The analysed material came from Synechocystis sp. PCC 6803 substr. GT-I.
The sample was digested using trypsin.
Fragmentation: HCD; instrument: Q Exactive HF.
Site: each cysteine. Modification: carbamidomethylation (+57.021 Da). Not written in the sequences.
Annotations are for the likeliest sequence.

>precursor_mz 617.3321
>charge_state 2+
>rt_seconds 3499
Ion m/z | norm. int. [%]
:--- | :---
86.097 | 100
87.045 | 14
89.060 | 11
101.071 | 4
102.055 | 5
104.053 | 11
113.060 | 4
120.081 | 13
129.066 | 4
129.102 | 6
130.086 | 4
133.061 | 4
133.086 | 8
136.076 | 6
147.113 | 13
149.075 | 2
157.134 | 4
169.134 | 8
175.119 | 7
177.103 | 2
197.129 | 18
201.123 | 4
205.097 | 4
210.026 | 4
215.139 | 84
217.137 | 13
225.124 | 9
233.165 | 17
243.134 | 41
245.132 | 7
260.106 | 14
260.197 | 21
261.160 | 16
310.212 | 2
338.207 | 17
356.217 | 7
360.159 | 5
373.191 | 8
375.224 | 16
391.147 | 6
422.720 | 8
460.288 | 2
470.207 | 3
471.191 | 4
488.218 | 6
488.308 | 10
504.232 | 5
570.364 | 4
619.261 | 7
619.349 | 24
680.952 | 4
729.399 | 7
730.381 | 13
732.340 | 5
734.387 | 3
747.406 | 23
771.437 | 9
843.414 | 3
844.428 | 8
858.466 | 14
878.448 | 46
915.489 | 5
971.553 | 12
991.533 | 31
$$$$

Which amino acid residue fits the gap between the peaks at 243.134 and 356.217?
A residue mass of 113.084, that of leucine or isoleucine (L/I), matches the observed gap of 113.083.

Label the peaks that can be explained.
86.097 = immonium L/I; 215.139 = a2; 878.448 = y7; 243.134 = b2; 991.533 = y8; 619.349 = y5; 747.406 = y6; 260.197 = y2; 338.207 = b3-H2O; 375.224 = y3; 260.106 = int. MQ; 217.137 = int. IM-CO; 730.381 = y6-NH3; 147.113 = y1; 104.053 = immonium M; 488.308 = y4; 225.124 = b2-H2O; 373.191 = int. IMQ; 729.399 = y6-H2O; 356.217 = b3; 245.132 = int. IM; 129.102 = y1-H2O; 391.147 = int. MQM; 488.218 = int. QMLD; 360.159 = int. MLD; 102.055 = a1; 504.232 = int. IMQM; 130.086 = y1-NH3; 101.071 = immonium Q

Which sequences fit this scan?
EIIMQMLDLK (secure)